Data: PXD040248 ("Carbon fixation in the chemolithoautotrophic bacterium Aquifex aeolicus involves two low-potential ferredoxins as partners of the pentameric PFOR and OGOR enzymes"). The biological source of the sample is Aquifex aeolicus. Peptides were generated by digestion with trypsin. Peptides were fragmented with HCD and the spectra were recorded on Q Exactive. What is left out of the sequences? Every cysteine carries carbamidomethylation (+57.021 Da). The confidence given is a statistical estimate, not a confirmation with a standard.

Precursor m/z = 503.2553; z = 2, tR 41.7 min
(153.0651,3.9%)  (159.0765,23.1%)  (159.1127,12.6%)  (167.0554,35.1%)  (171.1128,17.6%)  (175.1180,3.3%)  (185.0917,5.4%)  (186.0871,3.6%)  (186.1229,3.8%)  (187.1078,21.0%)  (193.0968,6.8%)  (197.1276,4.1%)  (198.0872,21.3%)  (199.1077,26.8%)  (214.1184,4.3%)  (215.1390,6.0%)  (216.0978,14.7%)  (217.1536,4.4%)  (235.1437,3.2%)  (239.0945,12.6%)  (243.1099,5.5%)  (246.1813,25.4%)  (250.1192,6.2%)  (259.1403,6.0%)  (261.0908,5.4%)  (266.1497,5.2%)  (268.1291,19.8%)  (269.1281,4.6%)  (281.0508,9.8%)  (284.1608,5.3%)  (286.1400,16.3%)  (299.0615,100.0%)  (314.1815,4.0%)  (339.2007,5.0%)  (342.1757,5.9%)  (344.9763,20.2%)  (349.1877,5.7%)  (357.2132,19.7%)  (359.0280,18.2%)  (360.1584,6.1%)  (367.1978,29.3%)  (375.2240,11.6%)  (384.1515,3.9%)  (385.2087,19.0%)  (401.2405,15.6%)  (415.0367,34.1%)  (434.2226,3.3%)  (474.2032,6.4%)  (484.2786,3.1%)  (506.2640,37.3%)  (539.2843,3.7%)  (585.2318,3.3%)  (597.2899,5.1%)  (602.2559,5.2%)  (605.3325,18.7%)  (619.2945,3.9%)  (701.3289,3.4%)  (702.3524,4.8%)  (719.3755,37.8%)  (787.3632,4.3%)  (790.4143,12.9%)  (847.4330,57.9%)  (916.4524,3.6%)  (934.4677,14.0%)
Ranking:
  ASGANVMEVK (prob. 0.99)
Elemental formula: C41H72N12O15S | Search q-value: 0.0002 | Precursor neutral mass: 1004.496 Da | Order taken from the database: V9-K10
Fragment annotation: y8 at 847.4330, y6 at 719.3755, y4 at 506.2640, y2 at 246.1813, b2 at 159.0765, b3-H2O at 198.0872, y3-H2O at 357.2132, y5 at 605.3325, b3 at 216.0978, y9 at 934.4677, y7 at 790.4143, y3 at 375.2240, NVME internal at 474.2032, VME internal at 360.1584, GANV internal at 342.1757, GAN internal at 243.1099, y6-NH3 at 702.3524, b4-H2O at 269.1281, b5-NH3 at 384.1515, y9-H2O at 916.4524